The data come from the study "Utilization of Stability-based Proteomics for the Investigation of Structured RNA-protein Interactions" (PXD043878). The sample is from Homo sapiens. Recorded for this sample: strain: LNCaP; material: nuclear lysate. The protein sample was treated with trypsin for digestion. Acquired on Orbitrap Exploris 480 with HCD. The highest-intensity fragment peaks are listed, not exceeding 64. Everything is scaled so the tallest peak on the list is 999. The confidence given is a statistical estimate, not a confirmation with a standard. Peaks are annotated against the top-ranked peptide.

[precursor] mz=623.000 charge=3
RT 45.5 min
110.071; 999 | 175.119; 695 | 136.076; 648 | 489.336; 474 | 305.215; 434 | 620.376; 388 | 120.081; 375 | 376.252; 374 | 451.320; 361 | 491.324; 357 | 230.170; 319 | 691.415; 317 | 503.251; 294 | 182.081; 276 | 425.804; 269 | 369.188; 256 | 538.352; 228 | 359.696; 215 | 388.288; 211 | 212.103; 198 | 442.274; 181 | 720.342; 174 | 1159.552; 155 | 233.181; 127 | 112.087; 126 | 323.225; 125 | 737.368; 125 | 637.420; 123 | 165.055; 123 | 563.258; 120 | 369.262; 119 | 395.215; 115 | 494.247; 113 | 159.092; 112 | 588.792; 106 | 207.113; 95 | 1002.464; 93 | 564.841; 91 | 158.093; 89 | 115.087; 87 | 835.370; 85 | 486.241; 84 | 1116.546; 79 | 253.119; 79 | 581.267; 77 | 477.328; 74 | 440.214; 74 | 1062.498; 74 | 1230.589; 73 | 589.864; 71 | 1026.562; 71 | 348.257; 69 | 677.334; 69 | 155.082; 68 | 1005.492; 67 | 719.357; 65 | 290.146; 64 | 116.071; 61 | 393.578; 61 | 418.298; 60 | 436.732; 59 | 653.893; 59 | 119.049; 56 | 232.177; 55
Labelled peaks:
175.119 → y1 +R
290.146 → y2 +D
737.368 → y6
369.188 → y6++
588.792 → y10++
376.252 → b1 +(+304.21)-A
489.336 → b2 +L
620.376 → b3 +M
691.415 → b4 +A
158.093 → y1-NH3
486.241 → y4-NH3
719.357 → y6-H2O
720.342 → y6-NH3
835.370 → y7-NH3
1062.498 → y9-NH3
1159.552 → y10-NH3
1230.589 → y11-NH3
348.257 → a1
440.214 → PNLD internal
112.087 → imm R-NH3
120.081 → imm F
305.215 → cleaved tag
Peptide matches:
- (+304.21)-ALMAPNLDSFGRDR - 99%
PTMs: a TMTpro tag on the N-terminus; Elemental formula: C74[13C]7H132N22[15N]2O24S; Cleavages seen: 7 of 13; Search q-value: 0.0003; Protein's organism: Homo sapiens; Observed mass: 1865.978 Da; Order not shown by the fragments: P5-D8, S9-R12